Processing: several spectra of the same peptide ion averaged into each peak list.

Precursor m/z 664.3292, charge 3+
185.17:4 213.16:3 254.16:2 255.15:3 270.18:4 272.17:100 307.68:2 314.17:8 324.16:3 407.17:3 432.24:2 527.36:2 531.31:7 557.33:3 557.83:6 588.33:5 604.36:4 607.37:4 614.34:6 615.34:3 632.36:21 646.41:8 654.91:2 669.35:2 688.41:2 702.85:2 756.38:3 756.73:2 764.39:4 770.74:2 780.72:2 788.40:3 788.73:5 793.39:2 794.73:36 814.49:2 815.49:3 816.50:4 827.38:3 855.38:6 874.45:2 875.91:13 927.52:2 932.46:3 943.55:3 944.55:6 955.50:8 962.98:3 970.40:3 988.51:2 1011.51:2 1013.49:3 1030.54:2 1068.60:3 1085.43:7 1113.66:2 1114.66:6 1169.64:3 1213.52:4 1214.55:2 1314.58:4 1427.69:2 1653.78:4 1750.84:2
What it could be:
1. KHN[+0.9840]GHWTVELNSDSIPR	0.90
Mods: deamidation on N3
Elemental formula: C86H131N27O28
Calculated monoisotopic mass: 1989.9657 Da
Matched intensity: 30%
Bond coverage: 4 of 16
From protein: RNA polymerase sigma-54 factor (rpoN, P24255)
Location: 280-296
Protein's organism: Escherichia coli
Peak labels:
272.17 y2
788.40 y7
1030.54 y9
702.85 b12^2+
254.16 y2-18
255.15 y2-17
1013.49 y9-17

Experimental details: The sample was sourced from Escherichia coli. The fragments were produced by HCD.